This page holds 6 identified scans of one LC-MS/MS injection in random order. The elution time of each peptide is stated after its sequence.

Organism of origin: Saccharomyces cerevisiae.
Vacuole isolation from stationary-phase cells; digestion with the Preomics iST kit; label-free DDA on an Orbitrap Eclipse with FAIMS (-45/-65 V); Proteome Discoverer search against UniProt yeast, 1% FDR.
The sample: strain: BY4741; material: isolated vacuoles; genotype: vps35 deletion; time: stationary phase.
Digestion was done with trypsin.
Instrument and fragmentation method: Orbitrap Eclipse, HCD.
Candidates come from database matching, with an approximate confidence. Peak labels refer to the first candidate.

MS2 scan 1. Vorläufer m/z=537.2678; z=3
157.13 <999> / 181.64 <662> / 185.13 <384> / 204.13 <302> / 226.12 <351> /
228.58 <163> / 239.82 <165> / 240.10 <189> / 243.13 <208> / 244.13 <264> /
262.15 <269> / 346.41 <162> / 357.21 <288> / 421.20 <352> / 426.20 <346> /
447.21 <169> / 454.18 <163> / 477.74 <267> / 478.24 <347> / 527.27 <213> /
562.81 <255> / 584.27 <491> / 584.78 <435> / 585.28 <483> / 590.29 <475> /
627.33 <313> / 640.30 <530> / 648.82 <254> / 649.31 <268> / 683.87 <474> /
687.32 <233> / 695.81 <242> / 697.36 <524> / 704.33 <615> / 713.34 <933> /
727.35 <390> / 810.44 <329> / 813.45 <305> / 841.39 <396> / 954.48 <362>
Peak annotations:
262.15	y2 +SR
590.29	y5 +AQE
727.35	y6 +H
841.39	y7 +N
421.20	y7++
954.48	y8 +I
477.74	y8++
527.27	y9++ +V
584.78	y10++ +D
648.82	y11++ +Q
713.34	y12++ +E
185.13	b2 +AI
640.30	y11-NH3++
704.33	y12-H2O++
157.13	a2
243.13	internal IE
585.28	y10++ iso1
649.31	y11++ iso1
Proposed peptide: AIEQDVINHAQESR, very high
tR = 22.9 min

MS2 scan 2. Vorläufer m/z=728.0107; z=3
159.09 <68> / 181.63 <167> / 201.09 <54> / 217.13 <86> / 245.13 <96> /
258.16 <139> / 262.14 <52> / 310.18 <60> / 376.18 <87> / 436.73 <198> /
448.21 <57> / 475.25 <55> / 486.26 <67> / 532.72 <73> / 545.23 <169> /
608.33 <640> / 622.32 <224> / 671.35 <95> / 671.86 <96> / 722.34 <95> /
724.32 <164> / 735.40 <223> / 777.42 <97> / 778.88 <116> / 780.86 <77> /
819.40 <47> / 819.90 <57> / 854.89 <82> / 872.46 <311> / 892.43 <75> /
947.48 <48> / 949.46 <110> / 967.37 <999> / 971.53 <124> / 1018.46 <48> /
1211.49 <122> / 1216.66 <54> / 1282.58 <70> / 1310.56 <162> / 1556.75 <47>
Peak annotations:
262.14	y2 +DK
376.18	y3 +N
475.25	y4 +V
622.32	y5 +F
735.40	y6 +I
872.46	y7 +H
436.73	y7++
971.53	y8 +V
486.26	y8++
608.33	y10++ +PF
819.40	y14++
545.23	b5
967.37	b9
532.72	b10++ +P
1211.49	b11 +F
1310.56	b12 +V
724.32	b13++ +H
780.86	b14++ +I
1018.46	b18++
722.34	precursor-NH3+++
217.13	internal PF-CO
245.13	internal PF
819.90	y14++ iso1
Proposed peptide: SADRN(+0.98)GYSDPFVHIFVNDK, very high
tR = 46.6 min

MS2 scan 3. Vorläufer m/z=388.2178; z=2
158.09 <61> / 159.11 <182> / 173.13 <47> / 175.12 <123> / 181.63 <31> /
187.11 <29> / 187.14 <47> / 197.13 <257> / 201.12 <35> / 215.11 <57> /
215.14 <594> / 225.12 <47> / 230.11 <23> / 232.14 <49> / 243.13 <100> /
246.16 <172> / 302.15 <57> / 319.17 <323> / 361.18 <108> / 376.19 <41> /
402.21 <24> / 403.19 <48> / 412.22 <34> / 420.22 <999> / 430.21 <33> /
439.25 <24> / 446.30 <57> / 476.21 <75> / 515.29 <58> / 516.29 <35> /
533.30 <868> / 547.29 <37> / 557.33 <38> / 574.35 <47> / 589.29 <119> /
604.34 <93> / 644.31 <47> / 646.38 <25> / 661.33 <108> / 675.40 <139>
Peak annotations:
175.12	y1 +R
232.14	y2 +G
319.17	y3 +S
420.22	y4 +T
533.30	y5 +I
243.13	b2 +EI
158.09	y1-NH3
215.11	y2-NH3
302.15	y3-NH3
402.21	y4-H2O
403.19	y4-NH3
515.29	y5-H2O
225.12	b2-H2O
439.25	b4-H2O
215.14	a2
Proposed peptide: EIITSGR, very high
tR = 10.3 min

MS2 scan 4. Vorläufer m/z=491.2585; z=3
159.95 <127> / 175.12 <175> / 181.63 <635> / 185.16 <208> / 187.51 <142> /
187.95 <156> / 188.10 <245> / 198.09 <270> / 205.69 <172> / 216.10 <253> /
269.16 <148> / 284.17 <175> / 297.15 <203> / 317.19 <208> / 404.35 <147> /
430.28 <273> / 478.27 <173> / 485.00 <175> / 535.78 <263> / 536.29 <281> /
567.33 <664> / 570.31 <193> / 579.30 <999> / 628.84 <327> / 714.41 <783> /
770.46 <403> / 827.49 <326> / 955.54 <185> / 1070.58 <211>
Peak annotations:
175.12	y1 +R
317.19	y3 +AA
430.28	y4 +I
567.33	y5 +H
284.17	y5++
714.41	y6 +F
827.49	y7 +L
955.54	y9 +GA
478.27	y9++
1070.58	y10 +N(+0.98)
535.78	y10++
579.30	y11++ +S
628.84	y12++ +V
216.10	b2 +NT
570.31	y11-H2O++
198.09	b2-H2O
297.15	b3-H2O
188.10	a2
Proposed peptide: NTVSN(+0.98)GALFHIAAR, very high
tR = 36.3 min

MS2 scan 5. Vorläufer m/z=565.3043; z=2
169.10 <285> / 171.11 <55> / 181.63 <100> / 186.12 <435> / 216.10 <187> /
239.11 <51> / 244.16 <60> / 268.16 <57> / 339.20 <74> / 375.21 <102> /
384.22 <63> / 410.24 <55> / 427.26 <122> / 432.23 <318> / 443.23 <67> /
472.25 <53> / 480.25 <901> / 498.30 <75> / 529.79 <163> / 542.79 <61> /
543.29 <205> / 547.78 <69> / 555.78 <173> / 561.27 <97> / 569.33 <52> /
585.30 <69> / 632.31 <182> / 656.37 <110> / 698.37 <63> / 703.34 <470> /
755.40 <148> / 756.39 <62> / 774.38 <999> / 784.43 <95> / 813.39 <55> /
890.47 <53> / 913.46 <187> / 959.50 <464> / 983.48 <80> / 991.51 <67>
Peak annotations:
375.21	y3 +PMK
432.23	y4 +G
561.27	y5 +E
632.31	y6 +A
703.34	y7 +A
774.38	y8 +A
959.50	y9 +K(+57.02)
480.25	y9++
529.79	y10++ +V
171.11	b2 +AV
427.26	b4 +K(+57.02)A
498.30	b5 +A
569.33	b6 +A
755.40	b8 +EG
339.20	b3-NH3
410.24	b4-NH3
Proposed peptide: AVK(+57.02)AAAEGPMK, high
tR = 7.7 min

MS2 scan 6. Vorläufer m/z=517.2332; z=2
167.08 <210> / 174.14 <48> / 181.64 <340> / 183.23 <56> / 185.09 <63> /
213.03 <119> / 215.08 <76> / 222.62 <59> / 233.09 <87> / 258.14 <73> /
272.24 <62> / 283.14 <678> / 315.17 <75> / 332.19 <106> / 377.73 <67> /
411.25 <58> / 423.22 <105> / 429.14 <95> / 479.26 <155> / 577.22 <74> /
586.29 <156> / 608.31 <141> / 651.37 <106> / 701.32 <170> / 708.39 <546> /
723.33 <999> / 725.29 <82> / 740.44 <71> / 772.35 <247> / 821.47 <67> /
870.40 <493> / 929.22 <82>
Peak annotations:
332.19	y3 +NAK
479.26	y4 +F
608.31	y5 +E
723.33	y6 +D
870.40	y7 +F
315.17	y3-NH3
283.14	a2
Proposed peptide: YFDEFNAK, very high
tR = 28.9 min